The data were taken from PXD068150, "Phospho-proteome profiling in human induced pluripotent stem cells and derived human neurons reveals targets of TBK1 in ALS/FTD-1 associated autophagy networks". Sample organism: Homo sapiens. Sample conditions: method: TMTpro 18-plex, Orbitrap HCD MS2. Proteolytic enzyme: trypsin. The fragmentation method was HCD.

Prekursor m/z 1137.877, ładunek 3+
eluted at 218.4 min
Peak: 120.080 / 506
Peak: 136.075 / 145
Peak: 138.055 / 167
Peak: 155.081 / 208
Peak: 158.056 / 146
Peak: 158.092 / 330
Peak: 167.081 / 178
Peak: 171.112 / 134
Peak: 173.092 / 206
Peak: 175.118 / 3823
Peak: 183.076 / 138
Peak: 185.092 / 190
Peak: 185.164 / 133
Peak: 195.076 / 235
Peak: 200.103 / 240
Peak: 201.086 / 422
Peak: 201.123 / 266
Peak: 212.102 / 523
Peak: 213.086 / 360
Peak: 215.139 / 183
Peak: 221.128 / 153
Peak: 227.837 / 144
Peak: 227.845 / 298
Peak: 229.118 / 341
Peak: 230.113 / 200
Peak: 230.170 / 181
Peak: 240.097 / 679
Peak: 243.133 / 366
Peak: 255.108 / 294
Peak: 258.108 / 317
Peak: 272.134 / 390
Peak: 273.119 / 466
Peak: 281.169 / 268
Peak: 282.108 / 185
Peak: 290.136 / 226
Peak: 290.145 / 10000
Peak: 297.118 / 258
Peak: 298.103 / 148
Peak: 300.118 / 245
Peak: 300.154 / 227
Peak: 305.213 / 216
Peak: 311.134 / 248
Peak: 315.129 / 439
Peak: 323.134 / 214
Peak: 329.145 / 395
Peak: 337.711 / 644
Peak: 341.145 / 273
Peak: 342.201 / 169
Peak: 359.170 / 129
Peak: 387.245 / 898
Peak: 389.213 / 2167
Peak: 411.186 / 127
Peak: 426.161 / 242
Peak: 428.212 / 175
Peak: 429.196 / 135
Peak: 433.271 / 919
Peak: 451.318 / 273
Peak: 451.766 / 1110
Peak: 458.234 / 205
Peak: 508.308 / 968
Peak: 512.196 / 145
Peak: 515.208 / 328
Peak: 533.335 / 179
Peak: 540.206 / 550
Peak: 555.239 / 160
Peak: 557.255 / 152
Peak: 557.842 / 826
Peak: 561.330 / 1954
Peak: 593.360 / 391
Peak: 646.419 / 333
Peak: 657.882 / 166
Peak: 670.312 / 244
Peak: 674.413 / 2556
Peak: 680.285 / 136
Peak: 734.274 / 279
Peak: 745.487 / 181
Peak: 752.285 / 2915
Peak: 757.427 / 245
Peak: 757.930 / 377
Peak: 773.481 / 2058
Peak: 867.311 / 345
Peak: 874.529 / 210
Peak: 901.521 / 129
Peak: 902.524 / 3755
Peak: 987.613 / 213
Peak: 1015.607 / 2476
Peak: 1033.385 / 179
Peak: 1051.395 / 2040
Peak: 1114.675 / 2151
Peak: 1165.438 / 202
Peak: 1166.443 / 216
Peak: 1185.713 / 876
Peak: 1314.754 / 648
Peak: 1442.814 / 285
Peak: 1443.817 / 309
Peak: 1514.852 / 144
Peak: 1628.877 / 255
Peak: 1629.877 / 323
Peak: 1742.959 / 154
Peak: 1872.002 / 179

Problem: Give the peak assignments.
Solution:
  175.118 y1+ +R
  290.145 y2+ +D
  389.213 y3+ +V
  540.206 y4+ +C(triox)
  752.285 y6+ +PD
  867.311 y7+ +D
  1051.395 y9+ +PS
  1165.438 y10+ +N
  433.271 b1+ +(tmtpro)-Q
  561.330 b2+ +Q
  674.413 b3+ +L
  773.481 b4+ +V
  902.524 b5+ +E
  1015.607 b6+ +L
  1114.675 b7+ +V
  1185.713 b8+ +A
  1314.754 b9+ +E
  1442.814 b10+ +Q
  1628.877 b12+ +AD
  158.092 y1-NH3+
  272.134 y2-H2O+
  273.119 y2-NH3+
  734.274 y6-H2O+
  1033.385 y9-H2O+
  533.335 a2+
  646.419 a3+
  745.487 a4+
  874.529 a5+
  987.613 a6+
  167.081 internal PS-H2O
  171.112 internal VA
  173.092 internal AE-CO
  183.076 internal AE-H2O
  185.092 internal PS
  200.103 internal QA
  201.086 internal AE
  201.123 internal VE-CO
  212.102 internal NP
  213.086 internal DP
  215.139 internal EL-CO
  229.118 internal VE
  230.113 internal QT
  240.097 internal EQ-H2O
  243.133 internal EL
  258.108 internal EQ
  282.108 internal PSD-H2O
  300.118 internal PSD
  300.154 internal VAE
  311.134 internal AEQ-H2O
  315.129 internal QAD
  329.145 internal AEQ
  342.201 internal LVE
  359.170 internal FNP
  428.212 internal VAEQ
  429.196 internal ADLE
  512.196 internal PSDPD
  120.080 immonium F
  305.213 cleaved tag
  1166.443 y10+ 13C
  1443.817 b10+ 13C
  1629.877 b12+ 13C

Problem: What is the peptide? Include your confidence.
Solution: (tmtpro)-QQLVELVAEQADLEQTFNPSDPDC(triox)VDR
Chance of being right: 0.90
Alternative assignments: none found